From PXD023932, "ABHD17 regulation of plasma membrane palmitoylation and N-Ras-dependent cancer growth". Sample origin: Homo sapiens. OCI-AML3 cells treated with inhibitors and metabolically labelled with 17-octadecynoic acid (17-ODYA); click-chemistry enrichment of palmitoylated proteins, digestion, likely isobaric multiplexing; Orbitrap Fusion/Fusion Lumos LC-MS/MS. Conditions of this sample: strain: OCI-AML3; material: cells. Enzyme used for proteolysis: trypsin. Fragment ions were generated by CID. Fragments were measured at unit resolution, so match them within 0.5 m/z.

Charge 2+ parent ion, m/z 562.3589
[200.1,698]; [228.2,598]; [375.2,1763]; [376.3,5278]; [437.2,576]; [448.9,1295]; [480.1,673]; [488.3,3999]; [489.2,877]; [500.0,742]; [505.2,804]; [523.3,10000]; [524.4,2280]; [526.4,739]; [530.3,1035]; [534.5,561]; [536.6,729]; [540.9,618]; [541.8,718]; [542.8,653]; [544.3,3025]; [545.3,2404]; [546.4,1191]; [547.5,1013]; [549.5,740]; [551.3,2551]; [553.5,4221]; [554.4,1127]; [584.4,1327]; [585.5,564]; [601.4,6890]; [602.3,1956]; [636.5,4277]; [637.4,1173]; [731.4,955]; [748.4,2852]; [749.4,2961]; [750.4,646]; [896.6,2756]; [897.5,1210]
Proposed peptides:
1. NIFLLFK[TMT6plex] (prob. 0.99)
PTMs: a TMT 6/10/11-plex tag on K7
Formula: C54[13C]4H91N10[15N]O11
Share of listed intensity explained: 76%
Backbone bonds with an ion: 5 of 6
Protein match: Double-stranded RNA-specific adenosine deaminase (ADAR, P55265)
Neutral mass: 1122.703 Da
Residues the ladder does not order: N1-I2
Peak assignments: 523.3 is y2 | 601.4 is b5 | 376.3 is y1 | 636.5 is y3 | 553.5 is prec-H2O++ | 488.3 is b4 | 749.4 is y4 | 748.4 is b6 | 896.6 is y5 | 524.4 is y2 isotope | 602.3 is b5 isotope | 375.2 is b3 | 584.4 is b5-NH3 | 448.9 is y5++ | 897.5 is y5 isotope | 637.4 is y3 isotope | 731.4 is b6-NH3 | 489.2 is b4 isotope | 505.2 is y6++ or y2-H2O | 200.1 is a2 | 750.4 is y4 isotope | 228.2 is b2 | 585.5 is b5-NH3 isotope